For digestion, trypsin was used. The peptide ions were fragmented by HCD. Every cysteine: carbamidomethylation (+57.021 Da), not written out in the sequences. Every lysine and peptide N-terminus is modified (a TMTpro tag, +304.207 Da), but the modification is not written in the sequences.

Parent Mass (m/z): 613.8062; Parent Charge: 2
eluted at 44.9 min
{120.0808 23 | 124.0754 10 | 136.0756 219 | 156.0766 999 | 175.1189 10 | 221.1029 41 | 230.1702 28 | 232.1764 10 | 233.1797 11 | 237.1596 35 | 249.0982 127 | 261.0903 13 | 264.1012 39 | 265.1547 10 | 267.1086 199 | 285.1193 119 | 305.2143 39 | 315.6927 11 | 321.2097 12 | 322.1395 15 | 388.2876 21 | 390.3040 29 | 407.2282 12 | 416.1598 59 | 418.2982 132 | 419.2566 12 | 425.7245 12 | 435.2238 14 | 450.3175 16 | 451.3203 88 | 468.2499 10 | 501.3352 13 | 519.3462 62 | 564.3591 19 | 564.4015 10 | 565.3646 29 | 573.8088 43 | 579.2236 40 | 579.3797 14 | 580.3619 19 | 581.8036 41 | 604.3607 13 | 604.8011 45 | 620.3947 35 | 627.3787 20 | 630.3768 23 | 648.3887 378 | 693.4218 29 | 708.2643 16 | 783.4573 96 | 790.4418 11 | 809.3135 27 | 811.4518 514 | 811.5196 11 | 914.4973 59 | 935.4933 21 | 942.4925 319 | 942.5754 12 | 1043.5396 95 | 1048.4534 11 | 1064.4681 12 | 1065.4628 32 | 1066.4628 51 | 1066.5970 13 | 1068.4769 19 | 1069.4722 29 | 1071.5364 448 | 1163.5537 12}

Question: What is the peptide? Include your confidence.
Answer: LTEYMEH 0.90; ITEYMEH 0.05
The I/L forms fit the peaks equally well.

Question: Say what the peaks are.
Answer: 156.0766 [y1], 811.4518 [b4], 1071.5364 [b6], 648.3887 [b3], 942.4925 [b5], 136.0756 [immonium Y], 267.1086 [y2-H2O], 418.2982 [b1], 285.1193 [y2], 783.4573 [a4], 1043.5396 [a6], 519.3462 [b2], 914.4973 [a5], 416.1598 [y3], 604.8011 [parent-H2O(2+)], 579.2236 [y4], 305.2143 [cleaved tag], 620.3947 [a3], 390.3040 [a1], 809.3135 [y6], 630.3768 [b3-H2O], 708.2643 [y5], 261.0903 [int. ME], 501.3352 [b2-H2O]

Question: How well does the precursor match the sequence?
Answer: Taking 613.8060 as the calculated m/z, the error equals +0.4 ppm.